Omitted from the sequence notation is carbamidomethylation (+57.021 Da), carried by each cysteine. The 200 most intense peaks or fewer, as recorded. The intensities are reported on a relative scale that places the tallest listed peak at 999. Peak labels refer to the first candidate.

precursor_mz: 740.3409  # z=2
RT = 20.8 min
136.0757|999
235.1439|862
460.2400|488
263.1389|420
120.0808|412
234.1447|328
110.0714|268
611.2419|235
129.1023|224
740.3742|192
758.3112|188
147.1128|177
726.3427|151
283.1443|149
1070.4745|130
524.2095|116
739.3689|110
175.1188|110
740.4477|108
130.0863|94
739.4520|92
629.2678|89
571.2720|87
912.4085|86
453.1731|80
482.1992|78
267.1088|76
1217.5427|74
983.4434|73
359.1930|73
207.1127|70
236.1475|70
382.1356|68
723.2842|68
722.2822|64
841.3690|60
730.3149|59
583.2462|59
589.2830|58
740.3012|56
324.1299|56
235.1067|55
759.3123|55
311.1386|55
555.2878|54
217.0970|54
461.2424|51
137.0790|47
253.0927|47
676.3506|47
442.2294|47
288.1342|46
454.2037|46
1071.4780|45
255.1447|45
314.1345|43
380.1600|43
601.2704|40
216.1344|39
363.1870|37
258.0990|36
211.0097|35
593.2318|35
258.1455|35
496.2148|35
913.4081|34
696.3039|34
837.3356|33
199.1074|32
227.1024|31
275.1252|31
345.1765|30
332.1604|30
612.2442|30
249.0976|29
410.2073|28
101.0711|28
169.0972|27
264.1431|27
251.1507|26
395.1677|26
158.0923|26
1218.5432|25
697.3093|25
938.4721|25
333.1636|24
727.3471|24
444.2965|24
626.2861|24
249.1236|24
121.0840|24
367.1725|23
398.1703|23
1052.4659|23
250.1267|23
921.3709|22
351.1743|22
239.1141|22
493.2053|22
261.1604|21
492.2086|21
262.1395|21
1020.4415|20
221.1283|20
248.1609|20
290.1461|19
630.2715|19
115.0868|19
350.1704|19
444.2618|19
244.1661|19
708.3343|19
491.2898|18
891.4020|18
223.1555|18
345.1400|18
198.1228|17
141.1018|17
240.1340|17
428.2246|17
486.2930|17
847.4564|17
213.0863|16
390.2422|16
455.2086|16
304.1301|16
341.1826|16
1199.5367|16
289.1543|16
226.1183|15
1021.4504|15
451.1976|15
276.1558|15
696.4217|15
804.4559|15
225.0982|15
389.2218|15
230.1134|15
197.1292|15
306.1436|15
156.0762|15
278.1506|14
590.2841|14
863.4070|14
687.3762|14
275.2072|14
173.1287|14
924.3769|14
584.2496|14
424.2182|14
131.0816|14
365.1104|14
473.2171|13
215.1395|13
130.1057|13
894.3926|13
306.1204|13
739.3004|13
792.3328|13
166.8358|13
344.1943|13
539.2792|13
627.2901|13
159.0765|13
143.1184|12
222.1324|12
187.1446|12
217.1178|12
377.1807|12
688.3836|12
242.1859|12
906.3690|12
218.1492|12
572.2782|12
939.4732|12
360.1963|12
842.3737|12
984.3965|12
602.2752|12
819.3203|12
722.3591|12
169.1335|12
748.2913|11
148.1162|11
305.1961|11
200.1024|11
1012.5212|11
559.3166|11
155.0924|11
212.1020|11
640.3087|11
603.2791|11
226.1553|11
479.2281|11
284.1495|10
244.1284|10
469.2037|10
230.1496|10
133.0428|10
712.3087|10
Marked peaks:
147.1128,y1+
234.1447,y2+
363.1870,y3+
460.2400,y4+
589.2830,y5+
726.3427,y6+
841.3690,y7+
912.4085,y8+
983.4434,y9+
1070.4745,y10+
1217.5427,y11+
263.1389,b2+
410.2073,b3+
891.4020,b8+
1020.4415,b9+
129.1023,y1-H2O+
130.0863,y1-NH3+
216.1344,y2-H2O+
217.1178,y2-NH3+
345.1765,y3-H2O+
442.2294,y4-H2O+
571.2720,y5-H2O+
708.3343,y6-H2O+
894.3926,y8-H2O+
1052.4659,y10-H2O+
1199.5367,y11-H2O+
479.2281,b4-H2O+
235.1439,a2+
863.4070,a8+
131.0816,internal SA-CO
159.0765,internal SA
199.1074,internal EP-CO
207.1127,internal FS-CO
212.1020,internal SAA-H2O
217.0970,internal FS-H2O
225.0982,internal DH-CO
227.1024,internal EP
230.1134,internal SAA
235.1067,internal FS
239.1141,internal HE-CO
249.0976,internal HE-H2O
253.0927,internal DH
267.1088,internal HE
283.1443,internal YF-CO
288.1342,internal FSA-H2O
306.1436,internal FSA
311.1386,internal YF
314.1345,internal PES
324.1299,internal ADH
345.1400,internal SAAD
377.1807,internal FSAA
380.1600,internal YFS-H2O
382.1356,internal DHE
395.1677,internal AADH
398.1703,internal YFS
453.1731,internal ADHE
493.2053,internal HEPE
110.0714,H immonium
120.0808,F immonium
136.0757,Y immonium
121.0840,F immonium 13C
130.1057,y1-H2O+ 13C
137.0790,Y immonium 13C
148.1162,y1+ 13C
236.1475,a2+ 13C
264.1431,b2+ 13C
284.1495,internal YF-CO 13C
461.2424,y4+ 13C
572.2782,y5-H2O+ 13C
590.2841,y5+ 13C
727.3471,y6+ 13C
842.3737,y7+ 13C
913.4081,y8+ 13C
1021.4504,b9+ 13C
1071.4780,y10+ 13C
1218.5432,y11+ 13C
Proposed sequence: VYFSAADHEPESK [secure, 99%]
Mods: none | Calculated monoisotopic mass: 1478.6678 Da | Mass error: -0.4 ppm | Taxon: Homo sapiens | Observed mass: 1478.667 Da

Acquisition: The sample under study is from Homo sapiens. The sample: clinical group: histologically normal; time: adult; material: monocytes; extract: basic reversed-phase peptide fractionation; method: basic reversed-phase fractionation, LTQ Orbitrap Velos; fraction: 16. The fragments were produced by HCD.